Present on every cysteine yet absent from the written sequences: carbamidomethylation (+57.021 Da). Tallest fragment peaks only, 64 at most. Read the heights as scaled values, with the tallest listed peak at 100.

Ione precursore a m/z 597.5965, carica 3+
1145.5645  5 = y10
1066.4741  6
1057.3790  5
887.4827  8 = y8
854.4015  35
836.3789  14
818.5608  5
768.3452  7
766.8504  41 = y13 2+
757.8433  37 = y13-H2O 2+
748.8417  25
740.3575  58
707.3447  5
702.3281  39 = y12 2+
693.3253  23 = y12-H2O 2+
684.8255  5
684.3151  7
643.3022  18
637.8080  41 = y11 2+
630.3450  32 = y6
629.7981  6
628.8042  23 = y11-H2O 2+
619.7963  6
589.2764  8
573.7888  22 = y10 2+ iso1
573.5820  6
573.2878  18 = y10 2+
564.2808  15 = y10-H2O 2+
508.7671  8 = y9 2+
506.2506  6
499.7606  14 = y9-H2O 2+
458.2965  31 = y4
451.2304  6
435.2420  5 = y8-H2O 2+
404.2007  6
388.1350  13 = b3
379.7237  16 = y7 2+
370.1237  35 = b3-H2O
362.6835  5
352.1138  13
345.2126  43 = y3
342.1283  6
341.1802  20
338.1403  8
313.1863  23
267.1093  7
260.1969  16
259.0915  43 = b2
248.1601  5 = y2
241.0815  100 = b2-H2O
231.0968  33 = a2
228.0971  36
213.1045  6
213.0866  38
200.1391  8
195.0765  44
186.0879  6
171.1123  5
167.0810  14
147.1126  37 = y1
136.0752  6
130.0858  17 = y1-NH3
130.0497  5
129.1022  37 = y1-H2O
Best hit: EEEEEEEEKGDLPTK, very strong
Modified residues: none
Elemental formula: C73H115N17O35
Calculated monoisotopic mass: 1789.7741 Da
Error: -3.6 ppm
Matched intensity: 60%

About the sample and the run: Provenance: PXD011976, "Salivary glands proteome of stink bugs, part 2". Taxon: Nezara viridula. Enzyme used for proteolysis: trypsin. Tandem mass spectra were obtained on Q Exactive Plus.